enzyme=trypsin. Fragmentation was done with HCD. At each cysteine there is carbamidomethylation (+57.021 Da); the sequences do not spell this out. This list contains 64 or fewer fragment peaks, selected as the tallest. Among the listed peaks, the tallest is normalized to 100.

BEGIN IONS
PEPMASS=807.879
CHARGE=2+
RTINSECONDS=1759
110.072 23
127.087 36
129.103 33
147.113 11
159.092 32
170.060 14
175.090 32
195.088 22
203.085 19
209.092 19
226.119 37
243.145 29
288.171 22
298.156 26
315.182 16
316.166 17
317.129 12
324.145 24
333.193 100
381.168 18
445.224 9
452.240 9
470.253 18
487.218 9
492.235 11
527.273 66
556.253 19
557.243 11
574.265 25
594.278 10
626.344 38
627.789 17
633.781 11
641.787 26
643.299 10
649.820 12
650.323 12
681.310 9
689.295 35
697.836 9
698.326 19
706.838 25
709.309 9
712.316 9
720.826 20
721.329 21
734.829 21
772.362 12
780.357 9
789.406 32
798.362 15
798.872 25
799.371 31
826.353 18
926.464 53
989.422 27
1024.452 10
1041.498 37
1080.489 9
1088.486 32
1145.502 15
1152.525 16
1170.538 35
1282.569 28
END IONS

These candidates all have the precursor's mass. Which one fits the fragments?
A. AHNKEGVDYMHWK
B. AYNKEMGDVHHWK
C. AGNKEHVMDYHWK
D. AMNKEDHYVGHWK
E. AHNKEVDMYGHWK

Answer: D

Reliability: 99%
Annotation: 333.193 = y2+ | 527.273 = y4+ | 926.464 = y7+ | 626.344 = y5+ | 1041.498 = y8+ | 689.295 = b6+ | 1170.538 = y9+ | 129.103 = y1-H2O+ | 159.092 = immonium W | 175.090 = a2+ | 789.406 = y6+ | 1088.486 = b9+ | 799.371 = precursor-NH3++ | 243.145 = internal NK | 1282.569 = b11+ | 989.422 = b8+ | 641.787 = b11++ | 798.872 = precursor-H2O++ | 706.838 = y11++ | 574.265 = b5+ | 324.145 = internal HW | 110.072 = immonium H | 195.088 = internal GH | 734.829 = b12++ | 698.326 = y11-NH3++ | 556.253 = b5-H2O+ | 203.085 = b2+ | 381.168 = internal GHW | 470.253 = y3+ | 826.353 = b7+ | 316.166 = y2-NH3+ | 1152.525 = y9-H2O+ | 315.182 = y2-H2O+ | 798.362 = a7+ | 1145.502 = b10+ | 772.362 = y12++ | 650.323 = y10++ 13C | 649.820 = y10++ | 317.129 = b3+ | 557.243 = b5-NH3+ | 147.113 = y1+ | 487.218 = internal NKED | 452.240 = y3-H2O+ | 445.224 = b4+ | 697.836 = y11-H2O++